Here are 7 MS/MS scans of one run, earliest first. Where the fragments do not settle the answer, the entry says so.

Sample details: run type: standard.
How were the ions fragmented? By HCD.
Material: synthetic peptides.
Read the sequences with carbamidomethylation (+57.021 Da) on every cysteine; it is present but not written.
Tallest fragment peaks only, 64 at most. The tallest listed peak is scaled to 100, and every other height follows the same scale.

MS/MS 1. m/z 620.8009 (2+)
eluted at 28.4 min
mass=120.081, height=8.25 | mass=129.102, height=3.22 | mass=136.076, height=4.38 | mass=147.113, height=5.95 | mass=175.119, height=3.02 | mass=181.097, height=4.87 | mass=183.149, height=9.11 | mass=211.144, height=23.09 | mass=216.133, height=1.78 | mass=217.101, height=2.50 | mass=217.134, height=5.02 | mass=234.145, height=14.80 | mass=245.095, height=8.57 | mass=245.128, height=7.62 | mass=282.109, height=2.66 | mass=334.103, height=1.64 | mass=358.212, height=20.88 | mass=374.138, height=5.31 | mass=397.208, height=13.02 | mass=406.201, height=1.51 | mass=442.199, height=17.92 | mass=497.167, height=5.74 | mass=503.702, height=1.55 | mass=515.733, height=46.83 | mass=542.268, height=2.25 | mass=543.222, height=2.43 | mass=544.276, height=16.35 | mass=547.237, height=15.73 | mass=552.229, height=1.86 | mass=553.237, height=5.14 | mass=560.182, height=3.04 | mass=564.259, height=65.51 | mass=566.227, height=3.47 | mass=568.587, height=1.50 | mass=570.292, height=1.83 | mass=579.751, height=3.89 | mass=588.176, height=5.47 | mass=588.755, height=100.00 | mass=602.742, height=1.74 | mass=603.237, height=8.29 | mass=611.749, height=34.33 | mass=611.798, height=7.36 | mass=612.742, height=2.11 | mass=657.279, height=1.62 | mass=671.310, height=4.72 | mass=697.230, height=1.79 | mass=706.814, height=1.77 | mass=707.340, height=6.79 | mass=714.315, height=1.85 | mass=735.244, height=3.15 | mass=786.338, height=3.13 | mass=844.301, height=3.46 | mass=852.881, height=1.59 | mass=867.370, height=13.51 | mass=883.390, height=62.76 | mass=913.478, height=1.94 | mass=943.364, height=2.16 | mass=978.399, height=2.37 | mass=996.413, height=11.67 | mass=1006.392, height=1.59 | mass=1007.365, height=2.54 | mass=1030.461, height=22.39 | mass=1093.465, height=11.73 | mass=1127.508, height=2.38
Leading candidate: LPFPDETHER - very strong
Interpreted peaks:
120.081: Imm-F
175.119: y1
183.149: a2
211.144: b2
217.134: int(PF-CO)
245.128: int(PF)
358.212: b3
442.199: y7 2+
515.733: y8 2+
542.268: y4
564.259: y9 2+
570.292: b5
611.798: precursor-H2O 2+
671.310: y5
786.338: y6
883.390: y7
1030.461: y8
1127.508: y9

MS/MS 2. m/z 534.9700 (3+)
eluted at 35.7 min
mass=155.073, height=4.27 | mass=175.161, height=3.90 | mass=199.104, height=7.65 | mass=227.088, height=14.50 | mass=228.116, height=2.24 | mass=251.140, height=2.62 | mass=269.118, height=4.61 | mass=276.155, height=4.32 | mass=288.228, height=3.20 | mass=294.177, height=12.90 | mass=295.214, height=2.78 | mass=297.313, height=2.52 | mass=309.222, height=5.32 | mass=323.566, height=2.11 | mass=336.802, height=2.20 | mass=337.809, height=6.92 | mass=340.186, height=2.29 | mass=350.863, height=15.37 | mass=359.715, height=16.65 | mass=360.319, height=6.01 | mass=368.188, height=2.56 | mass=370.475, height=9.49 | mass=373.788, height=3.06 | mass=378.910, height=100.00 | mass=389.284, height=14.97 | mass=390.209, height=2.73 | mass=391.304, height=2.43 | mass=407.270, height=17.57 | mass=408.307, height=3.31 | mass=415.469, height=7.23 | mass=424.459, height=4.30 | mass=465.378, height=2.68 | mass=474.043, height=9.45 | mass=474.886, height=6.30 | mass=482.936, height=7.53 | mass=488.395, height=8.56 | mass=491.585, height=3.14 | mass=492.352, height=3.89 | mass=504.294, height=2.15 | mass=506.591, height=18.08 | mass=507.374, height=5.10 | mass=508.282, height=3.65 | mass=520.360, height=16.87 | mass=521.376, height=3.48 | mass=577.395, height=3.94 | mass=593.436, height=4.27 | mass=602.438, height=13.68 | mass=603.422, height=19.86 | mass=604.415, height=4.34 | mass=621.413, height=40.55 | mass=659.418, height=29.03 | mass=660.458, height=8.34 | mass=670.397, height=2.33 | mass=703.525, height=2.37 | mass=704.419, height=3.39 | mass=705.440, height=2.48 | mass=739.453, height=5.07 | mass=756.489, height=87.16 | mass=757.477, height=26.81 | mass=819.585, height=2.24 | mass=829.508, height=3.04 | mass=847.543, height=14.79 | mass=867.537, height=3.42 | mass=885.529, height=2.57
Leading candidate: GVHILTPEPGNVTIR - weak
Interpreted peaks:
359.715: b7 2+

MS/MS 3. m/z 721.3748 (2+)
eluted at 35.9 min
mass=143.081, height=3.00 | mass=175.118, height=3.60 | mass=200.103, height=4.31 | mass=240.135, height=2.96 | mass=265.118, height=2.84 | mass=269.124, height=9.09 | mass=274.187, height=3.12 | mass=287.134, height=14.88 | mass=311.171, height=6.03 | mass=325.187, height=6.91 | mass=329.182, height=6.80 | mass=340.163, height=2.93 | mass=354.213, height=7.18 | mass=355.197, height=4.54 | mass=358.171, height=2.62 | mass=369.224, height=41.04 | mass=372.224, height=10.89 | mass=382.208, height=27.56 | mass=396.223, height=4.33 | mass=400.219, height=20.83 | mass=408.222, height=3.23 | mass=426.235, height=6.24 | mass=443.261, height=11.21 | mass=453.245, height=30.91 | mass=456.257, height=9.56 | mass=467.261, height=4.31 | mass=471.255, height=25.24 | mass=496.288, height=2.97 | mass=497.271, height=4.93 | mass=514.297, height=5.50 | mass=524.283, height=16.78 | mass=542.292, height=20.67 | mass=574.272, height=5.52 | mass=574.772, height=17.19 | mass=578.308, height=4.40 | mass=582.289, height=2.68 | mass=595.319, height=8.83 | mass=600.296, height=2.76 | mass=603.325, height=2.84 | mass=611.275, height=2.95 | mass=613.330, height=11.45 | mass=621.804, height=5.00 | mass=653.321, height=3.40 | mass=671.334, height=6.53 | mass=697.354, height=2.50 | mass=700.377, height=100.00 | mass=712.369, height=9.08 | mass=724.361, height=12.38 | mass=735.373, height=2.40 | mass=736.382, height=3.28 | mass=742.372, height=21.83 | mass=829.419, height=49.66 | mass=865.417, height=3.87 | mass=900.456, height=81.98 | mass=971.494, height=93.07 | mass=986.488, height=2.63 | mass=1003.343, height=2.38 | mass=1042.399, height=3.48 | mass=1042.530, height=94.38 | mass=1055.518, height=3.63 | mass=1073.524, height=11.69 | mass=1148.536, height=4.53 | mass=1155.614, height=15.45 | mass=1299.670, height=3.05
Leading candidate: AAGSLAAAEPFSPPR - very strong
Interpreted peaks:
143.081: b2
175.118: y1
200.103: b3
269.124: b4-H2O
287.134: b4
329.182: int(AGSL)
369.224: y3
372.224: a5
382.208: b5-H2O
400.219: b5
443.261: a6
453.245: b6-H2O
456.257: y4
471.255: b6
514.297: a7
524.283: b7-H2O
542.292: b7
578.308: y11 2+
595.319: b8-H2O
603.325: y5
613.330: b8
700.377: y6
712.369: precursor-H2O 2+
724.361: b9-H2O
742.372: b9
829.419: y7
900.456: y8
971.494: y9
986.488: b11
1042.530: y10
1055.518: b12-H2O
1073.524: b12
1155.614: y11
1299.670: y13

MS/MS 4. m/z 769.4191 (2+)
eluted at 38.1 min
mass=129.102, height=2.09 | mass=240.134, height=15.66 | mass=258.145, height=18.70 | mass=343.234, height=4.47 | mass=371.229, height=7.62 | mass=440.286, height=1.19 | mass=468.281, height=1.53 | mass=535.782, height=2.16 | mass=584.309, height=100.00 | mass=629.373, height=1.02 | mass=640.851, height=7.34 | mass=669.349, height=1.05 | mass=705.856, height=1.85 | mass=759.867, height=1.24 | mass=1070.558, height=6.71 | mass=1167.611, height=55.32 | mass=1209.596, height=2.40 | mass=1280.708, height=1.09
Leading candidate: GSILPPNTEGNIGIR - strong
Interpreted peaks:
240.134: b3-H2O
258.145: b3
343.234: a4
371.229: b4
440.286: a5
468.281: b5
535.782: y10 2+
584.309: y11 2+
629.373: y6
640.851: y12 2+
1070.558: y10
1167.611: y11

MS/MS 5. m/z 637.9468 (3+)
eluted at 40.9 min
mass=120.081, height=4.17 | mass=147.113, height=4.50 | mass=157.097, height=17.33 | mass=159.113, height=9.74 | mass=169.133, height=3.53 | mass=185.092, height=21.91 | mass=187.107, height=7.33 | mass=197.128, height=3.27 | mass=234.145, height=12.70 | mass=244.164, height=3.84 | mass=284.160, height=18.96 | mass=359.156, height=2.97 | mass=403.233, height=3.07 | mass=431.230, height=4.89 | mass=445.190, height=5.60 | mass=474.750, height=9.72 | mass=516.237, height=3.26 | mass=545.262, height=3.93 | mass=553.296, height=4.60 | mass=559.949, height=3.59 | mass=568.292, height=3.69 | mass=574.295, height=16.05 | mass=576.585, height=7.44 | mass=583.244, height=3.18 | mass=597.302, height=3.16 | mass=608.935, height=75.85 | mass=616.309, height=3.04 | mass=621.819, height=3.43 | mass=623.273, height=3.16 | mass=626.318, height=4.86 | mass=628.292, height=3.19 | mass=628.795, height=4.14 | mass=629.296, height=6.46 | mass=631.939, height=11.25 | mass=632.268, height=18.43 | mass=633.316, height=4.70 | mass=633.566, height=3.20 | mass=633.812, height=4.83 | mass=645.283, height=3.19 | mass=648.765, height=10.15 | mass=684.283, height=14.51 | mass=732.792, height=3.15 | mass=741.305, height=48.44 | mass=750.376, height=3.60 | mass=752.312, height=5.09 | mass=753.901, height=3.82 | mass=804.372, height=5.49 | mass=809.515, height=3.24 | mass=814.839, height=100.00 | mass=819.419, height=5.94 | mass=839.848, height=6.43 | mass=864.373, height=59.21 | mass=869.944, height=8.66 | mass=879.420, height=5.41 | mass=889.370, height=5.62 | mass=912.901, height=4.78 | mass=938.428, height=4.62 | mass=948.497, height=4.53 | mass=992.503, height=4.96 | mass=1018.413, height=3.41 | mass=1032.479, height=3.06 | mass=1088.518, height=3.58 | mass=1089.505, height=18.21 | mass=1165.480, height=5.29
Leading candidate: SPVFNAMFEHEMEESK - very strong
Interpreted peaks:
120.081: Imm-F
147.113: y1
157.097: a2
169.133: int(PV-CO)
185.092: b2
197.128: int(PV)
234.145: y2
284.160: b3
403.233: a4
431.230: b4
445.190: y7 2+
576.585: y14 3+
583.244: y9 2+
608.935: y15 3+
616.309: b6
623.273: y5
631.939: precursor-H2O 3+
632.268: precursor-NH3 3+
645.283: b11 2+
648.765: y10 2+
684.283: y11 2+
732.792: y12-NH3 2+
741.305: y12 2+
752.312: y6
814.839: y13 2+
839.848: b14 2+
864.373: y14 2+
889.370: y7
912.901: y15 2+
1018.413: y8
1165.480: y9

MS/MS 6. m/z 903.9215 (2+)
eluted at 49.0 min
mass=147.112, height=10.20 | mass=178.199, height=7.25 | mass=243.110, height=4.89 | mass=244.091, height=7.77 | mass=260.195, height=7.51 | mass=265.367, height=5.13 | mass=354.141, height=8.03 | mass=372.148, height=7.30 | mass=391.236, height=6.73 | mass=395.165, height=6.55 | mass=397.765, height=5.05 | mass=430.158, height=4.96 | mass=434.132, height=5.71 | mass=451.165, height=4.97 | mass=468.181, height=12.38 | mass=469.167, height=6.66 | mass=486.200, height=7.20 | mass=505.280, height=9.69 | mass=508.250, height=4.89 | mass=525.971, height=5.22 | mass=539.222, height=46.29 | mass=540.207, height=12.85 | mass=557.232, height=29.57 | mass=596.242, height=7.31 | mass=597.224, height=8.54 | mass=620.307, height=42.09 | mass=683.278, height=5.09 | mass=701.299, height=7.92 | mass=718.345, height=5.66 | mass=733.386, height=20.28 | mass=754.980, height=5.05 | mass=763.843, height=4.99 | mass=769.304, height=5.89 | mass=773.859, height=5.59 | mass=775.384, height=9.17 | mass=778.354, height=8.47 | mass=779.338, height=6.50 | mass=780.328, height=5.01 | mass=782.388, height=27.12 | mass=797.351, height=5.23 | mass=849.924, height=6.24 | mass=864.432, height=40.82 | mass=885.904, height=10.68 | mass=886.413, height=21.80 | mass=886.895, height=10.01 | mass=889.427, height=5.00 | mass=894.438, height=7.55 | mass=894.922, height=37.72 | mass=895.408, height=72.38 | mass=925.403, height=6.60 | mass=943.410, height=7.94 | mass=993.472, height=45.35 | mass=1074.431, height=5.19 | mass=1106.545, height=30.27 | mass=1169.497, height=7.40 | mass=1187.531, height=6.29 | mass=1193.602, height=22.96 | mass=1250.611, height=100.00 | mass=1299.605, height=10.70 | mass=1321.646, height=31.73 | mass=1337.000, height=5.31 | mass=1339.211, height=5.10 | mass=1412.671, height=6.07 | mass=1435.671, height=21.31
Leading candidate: ENQNAGSLEMIDNMLK - very strong
Interpreted peaks:
147.112: y1
243.110: int(NQ)
244.091: b2
260.195: y2
354.141: b3-H2O
372.148: b3
391.236: y3
468.181: b4-H2O
469.167: b4-NH3
486.200: b4
505.280: y4
539.222: b5-H2O
540.207: b5-NH3
557.232: b5
596.242: b6-H2O
597.224: b6-NH3
620.307: y5
683.278: b7-H2O
701.299: b7
718.345: y13 2+
733.386: y6
773.859: y14-NH3 2+
782.388: y14 2+
797.351: b8-NH3
864.432: y7
894.922: precursor-H2O 2+
895.408: precursor-NH3 2+
925.403: b9-H2O
943.410: b9
993.472: y8
1074.431: b10
1106.545: y9
1187.531: b11
1193.602: y10
1250.611: y11
1321.646: y12
1435.671: y13

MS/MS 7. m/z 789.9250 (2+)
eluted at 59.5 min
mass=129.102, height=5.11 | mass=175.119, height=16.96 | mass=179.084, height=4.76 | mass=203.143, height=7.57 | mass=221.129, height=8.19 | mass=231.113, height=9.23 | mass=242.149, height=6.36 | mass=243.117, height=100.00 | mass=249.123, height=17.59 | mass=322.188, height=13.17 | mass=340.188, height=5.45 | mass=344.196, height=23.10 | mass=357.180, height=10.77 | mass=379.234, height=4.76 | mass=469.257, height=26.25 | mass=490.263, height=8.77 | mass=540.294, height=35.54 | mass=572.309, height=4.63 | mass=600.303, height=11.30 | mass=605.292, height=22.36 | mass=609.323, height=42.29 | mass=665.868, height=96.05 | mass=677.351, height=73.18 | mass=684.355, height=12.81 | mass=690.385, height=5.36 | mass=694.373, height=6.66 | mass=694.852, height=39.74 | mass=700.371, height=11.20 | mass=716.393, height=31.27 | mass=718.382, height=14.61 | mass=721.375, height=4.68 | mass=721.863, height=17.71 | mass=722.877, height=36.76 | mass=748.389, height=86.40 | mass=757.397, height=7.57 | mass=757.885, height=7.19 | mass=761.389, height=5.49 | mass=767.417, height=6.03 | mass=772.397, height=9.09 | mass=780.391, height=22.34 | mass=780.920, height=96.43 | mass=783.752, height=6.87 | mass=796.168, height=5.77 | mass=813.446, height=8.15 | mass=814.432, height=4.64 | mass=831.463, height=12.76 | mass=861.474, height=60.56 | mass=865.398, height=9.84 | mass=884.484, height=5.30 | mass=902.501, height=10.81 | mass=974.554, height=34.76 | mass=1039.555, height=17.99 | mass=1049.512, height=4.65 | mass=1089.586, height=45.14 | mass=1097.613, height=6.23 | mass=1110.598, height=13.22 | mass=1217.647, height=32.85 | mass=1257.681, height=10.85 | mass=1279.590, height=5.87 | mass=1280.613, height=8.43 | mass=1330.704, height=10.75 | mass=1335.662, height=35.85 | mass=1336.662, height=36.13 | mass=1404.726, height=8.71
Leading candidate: FTIQDLLAHAFFR - very strong
Interpreted peaks:
175.119: y1
221.129: a2
231.113: b2-H2O
242.149: int(IQ)
249.123: b2
322.188: y2
344.196: b3-H2O
357.180: int(IQD)
469.257: y3
490.263: b4
540.294: y4
605.292: b5
609.323: y10 2+
665.868: y11 2+
677.351: y5
690.385: a6
700.371: b6-H2O
716.393: y12 2+
718.382: b6
748.389: y6
780.920: precursor-H2O 2+
813.446: b7-H2O
814.432: b7-NH3
831.463: b7
861.474: y7
884.484: b8-H2O
902.501: b8
974.554: y8
1039.555: b9
1089.586: y9
1110.598: b10
1217.647: y10
1257.681: b11
1404.726: b12